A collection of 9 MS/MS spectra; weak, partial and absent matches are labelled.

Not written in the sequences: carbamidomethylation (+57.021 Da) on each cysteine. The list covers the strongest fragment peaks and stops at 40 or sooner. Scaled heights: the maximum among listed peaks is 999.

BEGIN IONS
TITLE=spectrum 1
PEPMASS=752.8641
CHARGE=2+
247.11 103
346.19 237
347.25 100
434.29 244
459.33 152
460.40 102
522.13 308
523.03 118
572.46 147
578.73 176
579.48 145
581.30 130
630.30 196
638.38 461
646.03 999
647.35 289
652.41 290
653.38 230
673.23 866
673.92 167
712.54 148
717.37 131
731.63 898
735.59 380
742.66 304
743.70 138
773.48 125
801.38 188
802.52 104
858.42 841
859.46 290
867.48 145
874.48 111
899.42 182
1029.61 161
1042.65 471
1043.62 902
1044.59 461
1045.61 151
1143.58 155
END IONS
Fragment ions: y4 at 434.29, b4-NH3 at 459.33, y10++ at 572.46, y5 at 581.30, b5-NH3 at 630.30, y6 at 638.38, y11++ at 646.03, b5 at 647.35, y7 at 801.38, y7 M+1 at 802.52, y8 at 858.42, y8 M+1 at 859.46, b7 at 867.48, y9 at 1029.61, y10 at 1143.58
Suggested sequence: DVFNK(+43.01)GYGFGMVK, good, 90%
Formula: C69H101N17O19S
Share of listed intensity explained: 38%

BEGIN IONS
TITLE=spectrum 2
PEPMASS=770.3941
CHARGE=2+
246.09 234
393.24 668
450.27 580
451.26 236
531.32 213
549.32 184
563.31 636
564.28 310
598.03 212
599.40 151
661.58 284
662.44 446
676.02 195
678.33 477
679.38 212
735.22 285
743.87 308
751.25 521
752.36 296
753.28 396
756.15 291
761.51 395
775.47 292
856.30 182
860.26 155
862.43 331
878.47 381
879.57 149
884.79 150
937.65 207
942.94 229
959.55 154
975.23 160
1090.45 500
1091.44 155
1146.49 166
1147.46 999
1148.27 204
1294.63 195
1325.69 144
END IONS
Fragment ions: y2 at 246.09, y3 at 393.24, y4 at 450.27, y4 M+1 at 451.26, b4-H2O at 531.32, b4 at 549.32, y5 at 563.31, y5 M+1 at 564.28, b5 at 662.44, y12-H2O++ at 676.02, y6 at 678.33, y6 M+1 at 679.38, precursor-H2O++ at 761.51, b6 at 775.47, b7 at 862.43, y8 at 878.47, y8 M+1 at 879.57, b9 at 1090.45, b9 M+1 at 1091.44, b10 at 1147.46, b10 M+1 at 1148.27, b11 at 1294.63
Suggested sequence: (+43.01)-QFTELLSDIGFAR, good, 90%
Formula: C69H106N18O22
Share of listed intensity explained: 65%

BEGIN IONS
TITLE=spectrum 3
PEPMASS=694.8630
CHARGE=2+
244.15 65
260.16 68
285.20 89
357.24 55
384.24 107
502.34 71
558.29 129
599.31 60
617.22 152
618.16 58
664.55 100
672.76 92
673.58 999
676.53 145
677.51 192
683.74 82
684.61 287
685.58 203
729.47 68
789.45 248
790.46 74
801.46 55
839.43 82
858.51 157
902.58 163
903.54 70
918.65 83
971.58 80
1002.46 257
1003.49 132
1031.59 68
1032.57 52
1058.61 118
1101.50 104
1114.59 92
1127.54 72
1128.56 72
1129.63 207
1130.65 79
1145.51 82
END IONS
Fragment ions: y2 at 244.15, b2 at 260.16, y3 at 357.24, y6 at 558.29, y7 at 729.47, y8 at 858.51, y9 at 971.58, y10 at 1058.61, b11-H2O at 1127.54, y11 at 1129.63, y11 M+1 at 1130.65, b11 at 1145.51
Suggested sequence: MQASIEK(+43.01)GGSLPK, good, 90%
Formula: C58H101N17O20S
Share of listed intensity explained: 22%

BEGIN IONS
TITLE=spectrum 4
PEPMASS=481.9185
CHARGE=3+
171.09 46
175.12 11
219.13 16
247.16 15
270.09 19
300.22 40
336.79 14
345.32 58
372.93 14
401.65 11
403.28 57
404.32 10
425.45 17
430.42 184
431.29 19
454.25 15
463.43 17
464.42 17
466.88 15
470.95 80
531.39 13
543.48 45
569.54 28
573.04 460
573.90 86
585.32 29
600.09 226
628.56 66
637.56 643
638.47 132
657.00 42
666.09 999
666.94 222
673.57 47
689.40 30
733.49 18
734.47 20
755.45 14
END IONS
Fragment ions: none
Suggested sequence: none found

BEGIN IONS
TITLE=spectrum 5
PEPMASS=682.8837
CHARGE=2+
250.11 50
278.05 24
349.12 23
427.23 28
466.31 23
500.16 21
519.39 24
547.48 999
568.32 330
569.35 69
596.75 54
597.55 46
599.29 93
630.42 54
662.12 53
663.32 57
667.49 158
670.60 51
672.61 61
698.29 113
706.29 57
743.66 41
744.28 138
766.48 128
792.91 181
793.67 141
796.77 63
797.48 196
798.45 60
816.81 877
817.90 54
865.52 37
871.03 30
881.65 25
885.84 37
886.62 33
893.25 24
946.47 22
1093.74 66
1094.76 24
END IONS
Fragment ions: b4 at 500.16, y11++ at 547.48, y6 at 568.32, y6 M+1 at 569.35, b5 at 599.29, y7 at 667.49, b6 at 698.29, y8 at 766.48, b7 at 797.48, b7 M+1 at 798.45, y9 at 865.52, y11 at 1093.74, y11 M+1 at 1094.76
Suggested sequence: (+43.01)-EVPMVVVPPVGAK, good, 90%
Formula: C62H105N15O17S
Share of listed intensity explained: 50%

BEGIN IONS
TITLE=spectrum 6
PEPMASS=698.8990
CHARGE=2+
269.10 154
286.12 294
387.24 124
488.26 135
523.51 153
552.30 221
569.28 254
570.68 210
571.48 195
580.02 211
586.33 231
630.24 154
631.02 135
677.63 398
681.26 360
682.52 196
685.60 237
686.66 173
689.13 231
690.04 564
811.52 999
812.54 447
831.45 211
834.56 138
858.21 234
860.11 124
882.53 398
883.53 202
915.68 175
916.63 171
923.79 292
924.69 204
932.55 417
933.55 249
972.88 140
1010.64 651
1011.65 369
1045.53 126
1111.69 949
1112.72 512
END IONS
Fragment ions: b2-NH3 at 269.10, b2 at 286.12, b3 at 387.24, y4 at 488.26, b6-NH3 at 569.28, b6 at 586.33, precursor-H2O++ at 690.04, y7 at 811.52, y7 M+1 at 812.54, y8 at 882.53, y8 M+1 at 883.53, y10 at 1010.64, y10 M+1 at 1011.65, y11 at 1111.69, y11 M+1 at 1112.72
Suggested sequence: NK(+43.01)TGAAPIIDVVR, speculative, 25%; alternatively (+43.01)-NKTGAAPIIDVVR, speculative, 15%; alternatively other, tentative, 60%
Too few site-determining ions to place the modification firmly.

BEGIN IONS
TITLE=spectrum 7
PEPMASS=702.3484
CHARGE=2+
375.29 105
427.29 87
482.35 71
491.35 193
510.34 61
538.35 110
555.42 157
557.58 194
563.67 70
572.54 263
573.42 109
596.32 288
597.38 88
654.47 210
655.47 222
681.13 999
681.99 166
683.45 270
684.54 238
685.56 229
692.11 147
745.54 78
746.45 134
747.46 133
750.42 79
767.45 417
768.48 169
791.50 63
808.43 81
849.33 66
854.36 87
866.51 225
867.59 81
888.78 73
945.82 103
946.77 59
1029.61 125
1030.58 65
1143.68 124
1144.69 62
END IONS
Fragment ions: b3 at 375.29, y3 at 482.35, a4 at 510.34, b4 at 538.35, y8++ at 572.54, y4 at 596.32, y4 M+1 at 597.38, y5-NH3 at 750.42, y5 at 767.45, y5 M+1 at 768.48, b6-NH3 at 791.50, b6 at 808.43, y6-NH3 at 849.33, y6 at 866.51, y6 M+1 at 867.59, y7 at 1029.61, y7 M+1 at 1030.58, y8 at 1143.68, y8 M+1 at 1144.69
Suggested sequence: FINYVK(+43.01)NCFR, good, 90%
Formula: C64H94N18O16S
Share of listed intensity explained: 39%

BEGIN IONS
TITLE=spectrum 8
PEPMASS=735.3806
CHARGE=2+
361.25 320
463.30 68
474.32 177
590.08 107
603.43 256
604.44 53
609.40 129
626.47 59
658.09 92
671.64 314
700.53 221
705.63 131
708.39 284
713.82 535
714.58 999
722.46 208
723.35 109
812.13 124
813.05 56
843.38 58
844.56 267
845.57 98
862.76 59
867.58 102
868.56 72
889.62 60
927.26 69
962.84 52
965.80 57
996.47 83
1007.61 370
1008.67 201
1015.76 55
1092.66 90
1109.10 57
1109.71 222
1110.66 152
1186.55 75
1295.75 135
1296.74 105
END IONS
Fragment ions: y2 at 361.25, b4 at 463.30, y3 at 474.32, y8++ at 590.08, y4 at 603.43, y4 M+1 at 604.44, b5-NH3 at 609.40, b5 at 626.47, y9++ at 671.64, b6-NH3 at 722.46, b6-NH3 M+1 at 723.35, y6 at 844.56, y6 M+1 at 845.57, b7 at 867.58, b7 M+1 at 868.56, b8 at 996.47, y7 at 1007.61, y7 M+1 at 1008.67, b9-NH3 at 1092.66, b9 at 1109.71, b9 M+1 at 1110.66, b10 at 1295.75, b10 M+1 at 1296.74
Suggested sequence: GAYK(+43.01)YIQELWR, good, 85%; alternatively other, speculative, 15%
Formula: C69H100N18O18
Share of listed intensity explained: 55%

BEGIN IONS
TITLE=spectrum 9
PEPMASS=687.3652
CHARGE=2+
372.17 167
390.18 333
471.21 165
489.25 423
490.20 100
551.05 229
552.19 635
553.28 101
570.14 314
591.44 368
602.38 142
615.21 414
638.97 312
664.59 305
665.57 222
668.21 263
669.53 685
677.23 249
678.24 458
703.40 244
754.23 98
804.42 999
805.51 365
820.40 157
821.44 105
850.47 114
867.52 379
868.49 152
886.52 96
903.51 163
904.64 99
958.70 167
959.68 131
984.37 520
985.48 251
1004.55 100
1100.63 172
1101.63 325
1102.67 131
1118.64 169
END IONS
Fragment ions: y3-H2O at 372.17, y3 at 390.18, b5 at 471.21, y4 at 489.25, y4 M+1 at 490.20, b6 at 570.14, y5 at 602.38, precursor-H2O++ at 678.24, y6 at 703.40, y7 at 804.42, y7 M+1 at 805.51, y8-NH3 at 886.52, y8 at 903.51, y8 M+1 at 904.64, b10 at 984.37, b10 M+1 at 985.48, y9 at 1004.55, y10-H2O at 1100.63, y10 at 1118.64
Suggested sequence: (+27.99)-AGVNTVTTLVENK, fair, 75%; alternatively other, speculative, 25%

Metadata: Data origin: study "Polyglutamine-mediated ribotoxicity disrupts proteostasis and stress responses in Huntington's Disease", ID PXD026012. Organisms in this study: Homo sapiens and Mus musculus. The enzyme used for digestion was trypsin. Expect fragment mass errors of up to 0.5 m/z.